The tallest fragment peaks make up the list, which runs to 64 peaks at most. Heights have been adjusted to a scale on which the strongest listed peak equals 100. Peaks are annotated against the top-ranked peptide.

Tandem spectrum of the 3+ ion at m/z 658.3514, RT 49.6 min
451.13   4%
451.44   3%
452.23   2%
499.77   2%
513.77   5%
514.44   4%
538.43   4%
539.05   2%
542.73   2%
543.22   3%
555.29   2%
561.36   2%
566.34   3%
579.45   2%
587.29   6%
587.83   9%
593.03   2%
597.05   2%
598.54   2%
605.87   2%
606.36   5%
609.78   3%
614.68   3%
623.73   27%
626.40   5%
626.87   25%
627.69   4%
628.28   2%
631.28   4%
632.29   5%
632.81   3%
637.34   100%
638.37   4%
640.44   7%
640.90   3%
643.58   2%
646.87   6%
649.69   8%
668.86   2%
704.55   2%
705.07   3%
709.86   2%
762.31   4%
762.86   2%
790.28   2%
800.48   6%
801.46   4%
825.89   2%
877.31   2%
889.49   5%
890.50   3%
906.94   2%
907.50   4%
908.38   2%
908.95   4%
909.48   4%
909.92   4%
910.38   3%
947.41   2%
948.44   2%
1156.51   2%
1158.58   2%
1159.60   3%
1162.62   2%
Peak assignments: 451.44 [y_1]; 513.77 [b_7(2+)]; 542.73 [y_6(2+)]; 566.34 [y_2]; 637.34 [y_3]; 638.37 [y_3 iso1]; 800.48 [y_4]; 801.46 [y_4 iso1]; 889.49 [b_6]; 890.50 [b_6 iso1]; 947.41 [y_5]
Proposed peptide: (tmtpro)-NVSGQVHM(ox)YADK(tmtpro) (high, 99%)
Modifications: a TMTpro tag on the N-terminus, oxidation on M8 and a TMTpro tag on K12
Species: Streptomyces formicae
Neutral mass: 1972.032 Da
Residues whose order the peaks leave open: N1-V6

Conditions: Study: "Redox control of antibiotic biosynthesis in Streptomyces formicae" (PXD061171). Material from Streptomyces formicae was analysed. Sample details: material: whole-cell biomass; medium: SFM agar; time: 5 days growth. The protein sample was treated with trypsin for digestion. Fragmentation was carried out by CID, with Orbitrap Eclipse as the instrument. The fragment scans are low resolution (about ±0.5 m/z).